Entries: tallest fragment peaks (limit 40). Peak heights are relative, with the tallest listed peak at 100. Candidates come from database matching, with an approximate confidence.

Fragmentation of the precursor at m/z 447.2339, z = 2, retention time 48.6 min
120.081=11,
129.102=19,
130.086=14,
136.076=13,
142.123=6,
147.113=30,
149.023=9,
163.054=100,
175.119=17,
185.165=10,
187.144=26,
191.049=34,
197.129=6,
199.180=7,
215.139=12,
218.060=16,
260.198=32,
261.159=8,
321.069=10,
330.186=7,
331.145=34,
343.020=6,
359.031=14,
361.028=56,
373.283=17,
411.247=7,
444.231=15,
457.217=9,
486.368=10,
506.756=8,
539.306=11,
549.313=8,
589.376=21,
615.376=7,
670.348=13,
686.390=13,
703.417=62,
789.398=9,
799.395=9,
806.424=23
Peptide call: SCNCLLLK, firm, 99%
Elemental formula: C37H68N10O11S2; Source protein: Alpha-enolase (ENO1, P06733); Location: 336-343
Peak identities:
y1-H2O+ 129.102
y1-NH3+ 130.086
y1+ 147.113
a2+ 163.054
b2+ 191.049
CN internal 218.060
y2+ 260.198
CNC internal 321.069
CLL internal 330.186
NCL internal 331.145
y3+ 373.283
NCLL internal 444.231
y4+ 486.368
y5+ 589.376
y6-NH3+ 686.390
y6+ 703.417
y7-NH3+ 789.398
y7+ 806.424

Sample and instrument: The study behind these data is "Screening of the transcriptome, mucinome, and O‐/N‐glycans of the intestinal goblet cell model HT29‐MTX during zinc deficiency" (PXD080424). Source organism: Homo sapiens. Digestion: trypsin. Fragmentation by HCD; spectra measured on Orbitrap Eclipse.